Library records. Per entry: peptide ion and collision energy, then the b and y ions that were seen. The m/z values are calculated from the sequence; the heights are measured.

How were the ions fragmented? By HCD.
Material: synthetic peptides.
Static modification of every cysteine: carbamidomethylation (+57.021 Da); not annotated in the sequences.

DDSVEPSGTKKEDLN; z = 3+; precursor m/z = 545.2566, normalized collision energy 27
133.061 = 80 [y1]
231.061 = 410 [b2]
246.145 = 30 [y2]
318.093 = 120 [b3]
417.162 = 20 [b4]
496.256 = 30 [y9 2+]
544.783 = 999 [y10 2+]
609.304 = 609 [y11 2+]
618.309 = 10 [y5]
658.838 = 360 [y12 2+]
702.354 = 899 [y13 2+]
751.354 = 10 [b14 2+]
759.868 = 40 [y14 2+]
904.473 = 20 [y8]
1088.558 = 60 [y10]

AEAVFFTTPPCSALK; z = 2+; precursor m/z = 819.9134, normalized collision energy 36
147.113 = 30 [y1]
201.087 = 559 [b2]
260.197 = 20 [y2]
272.124 = 619 [b3]
331.234 = 20 [y3]
371.193 = 70 [b4]
386.705 = 10 [y7 2+]
418.266 = 50 [y4]
518.261 = 20 [b5]
578.297 = 40 [y5]
675.349 = 180 [y6]
772.402 = 999 [y7]
873.450 = 130 [y8]
974.498 = 110 [y9]
1121.566 = 100 [y10]
1268.634 = 70 [y11]

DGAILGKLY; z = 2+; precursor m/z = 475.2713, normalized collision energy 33
173.056 = 699 [b2]
182.081 = 220 [y1]
244.093 = 999 [b3]
295.165 = 100 [y2]
353.729 = 20 [y6 2+]
357.177 = 180 [b4]
423.260 = 100 [y3]
470.261 = 20 [b5]
480.282 = 350 [y4]
527.282 = 10 [b6]
593.366 = 360 [y5]
655.377 = 10 [b7]
706.450 = 110 [y6]
768.461 = 60 [b8]
777.487 = 10 [y7]

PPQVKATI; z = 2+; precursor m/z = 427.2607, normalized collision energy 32
132.102 = 240 [y1]
195.113 = 70 [b2]
233.150 = 350 [y2]
304.187 = 120 [y3]
311.190 = 60 [b6 2+]
323.171 = 170 [b3]
330.208 = 30 [y6 2+]
361.713 = 180 [b7 2+]
378.734 = 999 [y7 2+]
422.240 = 220 [b4]
432.282 = 230 [y4]
531.350 = 230 [y5]
550.335 = 290 [b5]
621.372 = 140 [b6]
659.409 = 150 [y6]
722.420 = 90 [b7]
756.461 = 420 [y7]

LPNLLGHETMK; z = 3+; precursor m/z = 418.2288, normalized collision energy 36
147.113 = 653 [y1]
211.144 = 154 [b2]
278.153 = 288 [y2]
323.155 = 192 [y5 2+]
325.187 = 653 [b3]
351.666 = 173 [y6 2+]
379.201 = 384 [y3]
408.208 = 173 [y7 2+]
438.271 = 38 [b4]
464.750 = 38 [y8 2+]
508.244 = 423 [y4]
521.771 = 38 [y9 2+]
645.302 = 288 [y5]
702.324 = 999 [y6]
815.408 = 596 [y7]
928.492 = 211 [y8]
1042.535 = 115 [y9]

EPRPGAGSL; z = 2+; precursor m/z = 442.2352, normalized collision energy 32
132.102 = 999 [y1]
219.134 = 500 [y2]
276.155 = 26 [y3]
329.188 = 26 [y7 2+]
383.204 = 64 [b3]
501.267 = 77 [y6]
608.315 = 77 [b6]
657.368 = 64 [y7]
665.337 = 243 [b7]
752.369 = 243 [b8]
754.421 = 51 [y8]